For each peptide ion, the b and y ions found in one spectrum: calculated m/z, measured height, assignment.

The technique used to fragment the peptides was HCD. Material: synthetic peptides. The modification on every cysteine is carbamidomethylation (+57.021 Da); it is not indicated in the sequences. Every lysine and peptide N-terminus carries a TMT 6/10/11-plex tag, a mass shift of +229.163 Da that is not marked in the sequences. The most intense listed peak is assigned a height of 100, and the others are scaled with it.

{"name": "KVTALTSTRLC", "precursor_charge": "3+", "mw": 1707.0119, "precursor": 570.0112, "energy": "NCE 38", "mz": [429.794, 394.276, 179.048, 294.218, 486.336, 536.860, 343.752, 737.361, 292.133, 580.376, 1022.530, 921.482, 850.445, 630.900, 636.313, 1121.598, 587.428, 549.281, 448.234, 858.581, 787.544, 971.665, 708.951, 1072.713], "intensity": [100, 94, 78, 76, 74, 62, 48, 41, 35, 32, 27, 24, 23, 22, 22, 18, 9, 8, 5, 4, 3, 3, 2, 2], "label": ["b4²⁺", "b3²⁺", "y1", "b1²⁺", "b5²⁺", "b6²⁺", "b2²⁺", "y6", "y2", "b7²⁺", "y9", "y8", "y7", "b8²⁺", "y5", "y10", "b1", "y4", "y3", "b4", "b3", "b5", "b9²⁺", "b6"]}

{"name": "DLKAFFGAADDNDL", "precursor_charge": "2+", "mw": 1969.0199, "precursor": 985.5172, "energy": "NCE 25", "mz": [919.970, 805.435, 747.922, 862.456, 690.408, 345.197, 654.889, 1033.645, 815.539, 619.371, 1180.713, 886.576, 937.390, 790.321, 1308.772, 458.281, 662.263, 1625.837, 1084.458, 1237.734, 1379.809, 361.172, 591.226, 733.300, 1155.495, 1494.836], "intensity": [100, 60, 52, 22, 20, 15, 15, 8, 7, 6, 6, 5, 5, 4, 4, 3, 3, 3, 2, 2, 2, 1, 1, 1, 1, 1], "label": ["b13²⁺", "b11²⁺", "b10²⁺", "b12²⁺", "b9²⁺", "b1", "b8²⁺", "b5", "b3", "b7²⁺", "b6", "b4", "y9", "y8", "b8", "b2", "y6", "y13", "y10", "b7", "b9", "y3", "y5", "y7", "y11", "b10"]}

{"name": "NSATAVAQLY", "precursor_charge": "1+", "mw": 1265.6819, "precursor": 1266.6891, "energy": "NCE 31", "mz": [773.435, 674.367, 972.531, 844.473, 603.330, 1085.615, 502.282, 431.245, 344.213], "intensity": [100, 98, 73, 69, 42, 27, 22, 12, 11], "label": ["b6", "b5", "b8", "b7", "b4", "b9", "b3", "b2", "b1"]}

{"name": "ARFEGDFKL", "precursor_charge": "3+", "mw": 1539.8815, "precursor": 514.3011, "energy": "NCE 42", "mz": [453.238, 489.360, 636.428, 229.158, 905.468, 367.213, 808.477, 301.207, 132.102, 1052.536, 395.724, 526.772, 457.308, 733.419, 937.519, 1084.588, 302.692, 620.848, 790.441], "intensity": [100, 36, 27, 26, 23, 17, 14, 12, 9, 8, 5, 5, 4, 4, 3, 3, 2, 2, 2], "label": ["b6²⁺", "y2", "y3", "b2²⁺", "b6", "b4²⁺", "y5", "b1", "y1", "b7", "b5²⁺", "b7²⁺", "b2", "b4", "y6", "y7", "b3²⁺", "y8²⁺", "b5"]}

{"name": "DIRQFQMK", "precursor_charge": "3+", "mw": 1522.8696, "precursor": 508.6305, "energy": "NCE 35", "mz": [509.288, 590.347, 345.197, 507.316, 376.276, 614.382, 307.695, 635.375, 458.281, 782.443, 910.502], "intensity": [100, 29, 15, 11, 10, 10, 4, 4, 3, 3, 1], "label": ["b6²⁺", "y7²⁺", "b1", "y2", "y1", "b3", "b3²⁺", "y3", "b2", "y4", "y5"]}

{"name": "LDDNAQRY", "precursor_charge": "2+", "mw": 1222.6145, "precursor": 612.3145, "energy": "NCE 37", "mz": [573.308, 651.321, 687.351, 758.388, 766.348, 458.281, 886.447, 881.375, 343.254, 521.778, 182.081, 537.278, 338.182, 466.241], "intensity": [100, 92, 74, 56, 50, 48, 33, 26, 21, 20, 12, 10, 7, 7], "label": ["b3", "y5", "b4", "b5", "y6", "b2", "b6", "y7", "b1", "b7²⁺", "y1", "y4", "y2", "y3"]}

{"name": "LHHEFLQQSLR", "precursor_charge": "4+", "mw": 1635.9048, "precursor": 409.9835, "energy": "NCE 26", "mz": [447.245, 373.711, 375.235, 503.787, 503.294, 567.817, 175.119, 480.313, 288.203, 309.190, 617.372, 746.415, 631.352, 343.254, 378.880, 893.483, 1006.567], "intensity": [100, 61, 34, 30, 26, 17, 13, 12, 11, 11, 4, 3, 2, 1, 1, 1, 1], "label": ["b5²⁺", "b4²⁺", "y3", "b6²⁺", "y4", "b7²⁺", "y1", "b2", "y2", "b3²⁺", "b3", "b4", "y5", "b1", "b7³⁺", "b5", "b6"]}

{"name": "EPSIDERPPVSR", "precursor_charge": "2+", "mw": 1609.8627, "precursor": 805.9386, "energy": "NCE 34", "mz": [359.213, 555.325, 771.409, 175.119, 626.836, 840.469, 420.738, 900.451, 543.298, 656.382, 718.883, 1252.664, 711.426, 262.151, 456.266, 528.780, 356.217, 458.272, 1056.552, 675.367], "intensity": [100, 61, 56, 26, 23, 20, 19, 13, 12, 9, 8, 8, 7, 6, 6, 6, 5, 5, 5, 2], "label": ["b1", "y5", "b5", "y1", "y11²⁺", "y7", "y7²⁺", "b6", "b3", "b4", "b11²⁺", "y11", "y6", "y2", "b2", "b7²⁺", "y6²⁺", "y4", "b7", "b10²⁺"]}

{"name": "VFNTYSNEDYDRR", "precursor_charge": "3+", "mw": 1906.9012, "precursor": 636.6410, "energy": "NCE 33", "mz": [166.114, 305.159, 691.398, 175.119, 590.350, 329.239, 476.307, 331.220, 362.672, 790.342, 1299.605, 1577.696, 867.402, 854.461, 223.627, 527.731, 941.493, 1184.578, 427.194, 716.808, 1055.536], "intensity": [100, 47, 33, 27, 23, 16, 14, 13, 13, 13, 11, 11, 10, 8, 5, 5, 5, 4, 2, 2, 2], "label": ["y2²⁺", "y4²⁺", "b4", "y1", "b3", "b1", "b2", "y2", "y5²⁺", "y12²⁺", "b9", "b11", "b12²⁺", "b5", "y3²⁺", "y8²⁺", "b6", "b8", "y6²⁺", "y11²⁺", "b7"]}

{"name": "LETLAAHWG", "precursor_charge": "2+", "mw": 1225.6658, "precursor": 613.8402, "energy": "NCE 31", "mz": [828.503, 483.285, 757.466, 399.178, 576.324, 262.119, 686.429, 965.562, 573.345, 472.297, 470.215, 343.254, 541.252], "intensity": [100, 63, 35, 17, 16, 14, 13, 10, 6, 4, 3, 2, 1], "label": ["b6", "b7²⁺", "b5", "y3", "b8²⁺", "y2", "b4", "b7", "b3", "b2", "y4", "b1", "y5"]}

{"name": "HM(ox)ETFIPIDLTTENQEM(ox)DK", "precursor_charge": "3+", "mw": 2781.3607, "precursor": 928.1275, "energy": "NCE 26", "mz": [1004.507, 665.339, 767.381, 1009.482, 638.338, 502.757, 721.881, 889.938, 376.276, 891.423, 895.439, 446.215, 772.405, 1239.572, 491.303, 1138.525, 551.284, 1008.501, 505.245, 607.826, 620.290, 887.450, 944.472, 1214.644, 670.814, 1340.620, 372.681, 1329.671, 1442.755, 569.766, 744.355, 1073.022, 448.223, 727.356, 367.229, 384.194, 822.929, 946.480, 1543.803, 1568.731, 643.307], "intensity": [100, 49, 36, 32, 23, 22, 22, 20, 18, 18, 18, 17, 15, 15, 14, 13, 12, 12, 11, 7, 7, 7, 7, 7, 6, 6, 5, 5, 5, 4, 4, 4, 3, 3, 2, 2, 2, 2, 2, 2, 1], "label": ["b6", "b9²⁺", "y4", "y6", "y3", "b6²⁺", "b10²⁺", "y13²⁺", "y1", "b5", "y5", "b5²⁺", "b11²⁺", "y8", "y2", "y7", "b7²⁺", "b15²⁺", "y6²⁺", "b8²⁺", "y8²⁺", "b13²⁺", "b14²⁺", "b8", "y9²⁺", "y9", "b4²⁺", "b9", "b10", "y7²⁺", "b4", "b16²⁺", "y5²⁺", "y10²⁺", "b1", "y4²⁺", "b12²⁺", "y14²⁺", "b11", "y11", "b3"]}

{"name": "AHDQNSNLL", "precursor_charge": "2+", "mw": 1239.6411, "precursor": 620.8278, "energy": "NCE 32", "mz": [498.738, 398.201, 555.281, 441.717, 553.293, 341.180, 438.266, 681.352, 795.395, 996.470, 245.186, 882.427, 301.207], "intensity": [100, 59, 58, 49, 28, 22, 14, 14, 12, 12, 10, 7, 6], "label": ["b7²⁺", "b5²⁺", "b8²⁺", "b6²⁺", "b3", "b4²⁺", "b2", "b4", "b5", "b7", "y2", "b6", "b1"]}